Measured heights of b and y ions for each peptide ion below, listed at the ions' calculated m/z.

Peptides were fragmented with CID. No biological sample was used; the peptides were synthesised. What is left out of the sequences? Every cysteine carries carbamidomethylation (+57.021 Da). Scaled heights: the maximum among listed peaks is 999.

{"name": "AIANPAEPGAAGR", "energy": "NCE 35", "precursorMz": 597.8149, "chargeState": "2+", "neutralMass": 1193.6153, "peak_list": [[185.128,40,"b2"],[232.140,20,"y2"],[256.166,60,"b3"],[303.178,40,"y3"],[370.208,190,"b4"],[374.215,10,"y4"],[413.214,370,"y9++"],[431.236,10,"y5"],[467.261,30,"b5"],[470.236,320,"y10++"],[505.754,130,"y11++"],[528.289,999,"y6"],[538.298,50,"b6"],[562.296,20,"y12++"],[657.331,140,"y7"],[667.341,320,"b7"],[728.369,70,"y8"],[821.415,20,"b9"],[825.421,859,"y9"],[892.452,40,"b10"],[939.464,90,"y10"],[963.489,20,"b11"],[1010.501,90,"y11"]]}

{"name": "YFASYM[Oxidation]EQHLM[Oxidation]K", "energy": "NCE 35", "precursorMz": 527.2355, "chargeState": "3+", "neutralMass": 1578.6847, "peak_list": [[311.139,100,"b2"],[382.176,10,"b3"],[556.249,30,"y8++"],[599.765,60,"y9++"],[635.284,999,"y10++"],[708.818,110,"y11++"]]}

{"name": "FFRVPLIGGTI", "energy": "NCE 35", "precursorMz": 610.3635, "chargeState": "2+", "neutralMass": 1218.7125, "peak_list": [[233.150,30,"y2"],[290.171,10,"y3"],[295.144,20,"b2"],[347.193,40,"y4"],[437.271,20,"b7++"],[451.245,70,"b3"],[460.277,90,"y5"],[463.295,10,"y9++"],[465.782,30,"b8++"],[494.292,70,"b9++"],[536.829,60,"y10++"],[544.816,999,"b10++"],[550.314,200,"b4"],[573.361,50,"y6"],[647.366,10,"b5"],[670.413,190,"y7"],[760.450,110,"b6"],[769.482,40,"y8"],[873.535,450,"b7"],[925.583,40,"y9"],[930.556,90,"b8"],[987.577,80,"b9"],[1088.625,60,"b10"]]}

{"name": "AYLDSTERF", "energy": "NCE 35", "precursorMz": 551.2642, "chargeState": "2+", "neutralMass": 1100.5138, "peak_list": [[166.086,120,"y1"],[235.108,539,"b2"],[276.642,30,"y4++"],[322.187,120,"y2"],[348.192,320,"b3"],[434.214,300,"y7++"],[451.230,170,"y3"],[463.219,230,"b4"],[468.725,440,"b8++"],[515.746,200,"y8++"],[639.310,340,"y5"],[651.298,90,"b6"],[754.337,799,"y6"],[780.341,40,"b7"],[867.421,999,"y7"],[936.442,270,"b8"]]}

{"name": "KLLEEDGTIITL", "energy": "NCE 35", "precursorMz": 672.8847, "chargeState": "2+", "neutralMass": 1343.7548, "peak_list": [[233.150,230,"y2"],[242.186,30,"b2"],[346.234,60,"y3"],[355.270,30,"b3"],[443.729,40,"b8++"],[459.318,20,"y4"],[484.313,110,"b4"],[500.271,50,"b9++"],[556.814,180,"b10++"],[560.365,40,"y5"],[607.337,999,"b11++"],[613.356,100,"b5"],[617.387,30,"y6"],[728.383,20,"b6"],[732.414,50,"y7"],[785.404,20,"b7"],[861.456,50,"y8"],[886.452,40,"b8"],[990.499,60,"y9"],[999.536,270,"b9"],[1112.620,649,"b10"],[1213.667,40,"b11"]]}

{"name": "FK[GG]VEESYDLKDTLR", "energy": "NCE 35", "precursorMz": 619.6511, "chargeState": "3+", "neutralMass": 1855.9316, "peak_list": [[252.642,30,"y4++"],[316.690,10,"y5++"],[373.232,150,"y6++"],[389.251,90,"y3"],[390.214,90,"b2"],[430.745,20,"y7++"],[489.282,70,"b3"],[499.235,20,"b7++"],[504.278,150,"y4"],[512.277,30,"y8++"],[555.793,110,"y9++"],[556.748,50,"b8++"],[613.290,30,"b9++"],[632.373,70,"y5"],[677.338,10,"b10++"],[684.836,190,"y11++"],[734.370,999,"y12++"],[745.457,40,"y6"],[747.367,30,"b5"],[785.375,10,"b12++"],[834.399,20,"b6"],[841.917,10,"b13++"],[855.439,40,"y13++"],[860.484,40,"y7"],[997.463,10,"b7"],[1112.490,60,"b8"],[1225.573,20,"b9"]]}

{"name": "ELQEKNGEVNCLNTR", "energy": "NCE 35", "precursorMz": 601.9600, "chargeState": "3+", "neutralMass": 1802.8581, "peak_list": [[175.119,20,"y1"],[243.134,98,"b2"],[252.150,39,"y4++"],[276.167,235,"y2"],[314.669,20,"b5++"],[332.166,157,"y5++"],[371.193,59,"b3"],[389.187,548,"y6++"],[390.210,666,"y3"],[400.201,98,"b7++"],[438.721,294,"y7++"],[464.722,118,"b8++"],[500.235,98,"b4"],[503.294,764,"y4"],[514.256,294,"b9++"],[531.753,157,"y9++"],[571.278,450,"b10++"],[588.775,196,"y10++"],[628.330,78,"b5"],[651.293,294,"b11++"],[652.822,274,"y11++"],[663.324,490,"y5"],[707.835,59,"b12++"],[717.344,588,"y12++"],[742.373,39,"b6"],[764.857,98,"b13++"],[777.367,999,"y6"],[781.373,920,"y13++"],[799.394,39,"b7"],[815.380,78,"b14++"],[876.436,215,"y7"],[928.437,137,"b8"],[1005.478,39,"y8"],[1027.505,98,"b9"]]}

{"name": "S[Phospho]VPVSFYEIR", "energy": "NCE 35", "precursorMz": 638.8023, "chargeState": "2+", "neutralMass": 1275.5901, "peak_list": [[267.074,30,"b2"],[288.203,20,"y2"],[417.246,20,"y3"],[463.195,20,"b4"],[505.769,999,"y8++"],[580.309,100,"y4"],[727.377,30,"y5"],[814.409,100,"y6"],[913.478,10,"y7"],[1010.531,150,"y8"]]}

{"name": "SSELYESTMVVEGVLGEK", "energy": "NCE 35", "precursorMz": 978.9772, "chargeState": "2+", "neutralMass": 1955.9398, "peak_list": [[304.114,20,"b3"],[333.177,230,"y3"],[417.198,60,"b4"],[446.261,280,"y4"],[545.329,120,"y5"],[580.261,110,"b5"],[581.313,40,"y11++"],[602.351,869,"y6"],[709.304,130,"b6"],[731.393,749,"y7"],[796.336,80,"b7"],[827.424,40,"y15++"],[830.462,999,"y8"],[891.945,10,"y16++"],[897.384,100,"b8"],[929.530,909,"y9"],[935.461,50,"y17++"],[1028.424,150,"b9"],[1060.571,470,"y10"],[1127.493,270,"b10"],[1161.618,300,"y11"],[1226.561,200,"b11"],[1248.650,490,"y12"],[1355.604,290,"b12"],[1377.693,350,"y13"],[1412.625,50,"b13"],[1511.693,140,"b14"],[1540.756,160,"y14"],[1624.777,110,"b15"],[1653.840,20,"y15"],[1681.799,20,"b16"],[1810.842,30,"b17"]]}

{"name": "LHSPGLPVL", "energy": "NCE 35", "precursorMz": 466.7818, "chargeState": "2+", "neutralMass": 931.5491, "peak_list": [[231.170,20,"y2"],[251.150,20,"b2"],[328.223,699,"y3"],[338.182,60,"b3"],[351.700,330,"b7++"],[401.235,999,"b8++"],[595.381,50,"y6"],[605.341,659,"b6"],[682.413,20,"y7"],[702.393,20,"b7"],[801.462,290,"b8"]]}